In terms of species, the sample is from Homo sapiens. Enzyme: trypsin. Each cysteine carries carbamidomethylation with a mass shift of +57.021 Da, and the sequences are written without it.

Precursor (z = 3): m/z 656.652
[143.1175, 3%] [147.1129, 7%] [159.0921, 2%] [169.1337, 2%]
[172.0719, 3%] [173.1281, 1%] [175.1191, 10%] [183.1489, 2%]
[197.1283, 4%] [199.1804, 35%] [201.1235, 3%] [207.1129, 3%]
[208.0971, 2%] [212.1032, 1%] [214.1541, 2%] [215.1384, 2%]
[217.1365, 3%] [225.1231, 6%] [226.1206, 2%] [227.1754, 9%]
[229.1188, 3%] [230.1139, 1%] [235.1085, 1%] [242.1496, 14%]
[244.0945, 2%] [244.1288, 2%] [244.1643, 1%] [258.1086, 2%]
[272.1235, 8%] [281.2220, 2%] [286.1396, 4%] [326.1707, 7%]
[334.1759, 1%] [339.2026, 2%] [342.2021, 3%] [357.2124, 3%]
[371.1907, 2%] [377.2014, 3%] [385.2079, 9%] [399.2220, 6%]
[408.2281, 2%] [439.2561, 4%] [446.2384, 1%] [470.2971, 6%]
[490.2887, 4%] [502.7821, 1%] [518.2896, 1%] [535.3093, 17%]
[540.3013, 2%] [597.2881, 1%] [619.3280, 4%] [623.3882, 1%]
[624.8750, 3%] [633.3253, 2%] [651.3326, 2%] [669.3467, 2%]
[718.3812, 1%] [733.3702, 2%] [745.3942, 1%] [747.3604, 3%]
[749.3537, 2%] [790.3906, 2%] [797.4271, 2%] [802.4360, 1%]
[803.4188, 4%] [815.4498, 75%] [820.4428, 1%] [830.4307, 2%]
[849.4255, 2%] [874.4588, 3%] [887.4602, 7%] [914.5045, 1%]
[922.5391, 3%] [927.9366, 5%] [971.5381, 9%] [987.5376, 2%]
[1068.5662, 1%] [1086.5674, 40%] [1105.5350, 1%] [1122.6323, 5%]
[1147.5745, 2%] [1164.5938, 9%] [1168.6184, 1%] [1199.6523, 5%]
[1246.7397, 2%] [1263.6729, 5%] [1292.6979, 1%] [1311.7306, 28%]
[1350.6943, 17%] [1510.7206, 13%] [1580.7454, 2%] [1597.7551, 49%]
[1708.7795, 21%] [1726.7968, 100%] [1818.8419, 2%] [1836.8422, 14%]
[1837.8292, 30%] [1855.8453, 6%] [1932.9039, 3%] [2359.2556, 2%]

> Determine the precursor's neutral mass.
Taking the proton mass 1.00728 off the m/z and then multiplying by 3 gives 1966.934 Da.

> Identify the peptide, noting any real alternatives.
#1 LQESCSVCLAGLDGFRR 0.99

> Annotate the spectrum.
| m/z | ion |
|---|---|
| 175.12 | y1 |
| 201.12 | LD-CO internal |
| 214.15 | a2 |
| 225.12 | b2-NH3 |
| 229.12 | LD internal |
| 230.11 | QE-CO internal |
| 242.15 | b2 |
| 258.11 | QE internal |
| 286.14 | GLD internal |
| 371.19 | b3 |
| 446.24 | y8^2+ |
| 502.78 | y9^2+ |
| 518.29 | y4-NH3 |
| 535.31 | y4 |
| 747.36 | y13-NH3^2+ |
| 802.44 | y7-H2O |
| 803.42 | y7-NH3 |
| 820.44 | y7 |
| 874.46 | y8-NH3 |
| 927.94 | y16^2+ |
| 987.54 | y9-NH3 |
| 1147.57 | y10-NH3 |
| 1164.59 | y10 |
| 1263.67 | y11 |
| 1350.69 | y12 |
| 1510.72 | y13 |
| 1580.75 | y14-NH3 |
| 1597.76 | y14 |
| 1708.78 | y15-H2O |
| 1726.80 | y15 |
| 1836.84 | y16-H2O |
| 1837.83 | y16-NH3 |
Further peaks fit a co-eluting peptide: IIDGVPVEITEK, charge 2, m/z 656.87; its peaks: y1 147.11, b2 227.18, b3 342.20, y3 377.20, b4 399.22, y4 490.29, y5 619.33, y7 815.45, y9 971.54, y10 1086.57, y11 1199.65